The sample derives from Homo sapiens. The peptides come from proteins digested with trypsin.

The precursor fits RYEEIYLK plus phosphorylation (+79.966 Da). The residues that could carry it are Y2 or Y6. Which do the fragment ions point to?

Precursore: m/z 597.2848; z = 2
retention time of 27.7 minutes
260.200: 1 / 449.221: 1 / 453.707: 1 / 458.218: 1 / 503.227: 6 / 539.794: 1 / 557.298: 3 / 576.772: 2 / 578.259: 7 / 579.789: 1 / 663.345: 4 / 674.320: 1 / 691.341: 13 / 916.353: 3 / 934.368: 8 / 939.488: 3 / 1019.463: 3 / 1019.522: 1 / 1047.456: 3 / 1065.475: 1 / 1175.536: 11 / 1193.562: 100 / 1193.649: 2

Modification site Y6, peptide RYEEIY(+79.97)LK. The site that agrees with y3 at 503.227, b4 at 578.259 and b5 at 691.341 is Y6 and not Y2.

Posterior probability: 0.99
Annotation: 1193.562 prec, 691.341 b5, 934.368 b6, 578.259 b4, 503.227 y3, 663.345 a5, 1019.463 y7-H2O, 916.353 b6-H2O, 1047.456 b7, 674.320 b5-NH3, 449.221 b3, 260.200 y2